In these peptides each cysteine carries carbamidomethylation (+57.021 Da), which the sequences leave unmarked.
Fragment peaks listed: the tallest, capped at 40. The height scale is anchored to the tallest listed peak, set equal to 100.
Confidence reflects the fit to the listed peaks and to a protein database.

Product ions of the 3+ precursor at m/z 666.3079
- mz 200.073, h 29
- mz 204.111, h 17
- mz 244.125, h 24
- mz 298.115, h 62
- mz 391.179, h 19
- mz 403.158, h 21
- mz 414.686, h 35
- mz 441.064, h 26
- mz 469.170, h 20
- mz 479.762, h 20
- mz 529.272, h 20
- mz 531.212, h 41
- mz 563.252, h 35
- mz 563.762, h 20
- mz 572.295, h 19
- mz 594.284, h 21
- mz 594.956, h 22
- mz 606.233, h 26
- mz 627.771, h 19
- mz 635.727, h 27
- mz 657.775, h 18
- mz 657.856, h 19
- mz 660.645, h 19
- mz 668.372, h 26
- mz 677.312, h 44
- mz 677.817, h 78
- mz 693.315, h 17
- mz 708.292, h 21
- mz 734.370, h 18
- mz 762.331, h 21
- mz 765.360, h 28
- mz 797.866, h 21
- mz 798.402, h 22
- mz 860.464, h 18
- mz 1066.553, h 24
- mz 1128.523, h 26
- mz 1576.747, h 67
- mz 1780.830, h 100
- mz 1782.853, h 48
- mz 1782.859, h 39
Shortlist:
  SEWQLVESEENFKDEK (confidence 0.90)
PTMs: none; Chemical formula: C87H129N21O33; Calculated monoisotopic mass: 1995.9062 Da; Matched intensity: 32%; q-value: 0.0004; Observed mass: 1995.902 Da; Residues whose order the peaks leave open: S1-E2, S8-K13, D14-K16
Interpreted peaks:
1780.83,y14+
1576.75,y13-H2O+
677.31,y11++
531.21,b4+
563.25,y9++
594.28,y14+++
403.16,b3+
797.87,y13++
627.77,y10++
391.18,y3+

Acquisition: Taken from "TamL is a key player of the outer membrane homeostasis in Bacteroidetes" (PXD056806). Source organism: Flavobacterium johnsoniae. Proteolysis was carried out with trypsin. Recorded on timsTOF Pro.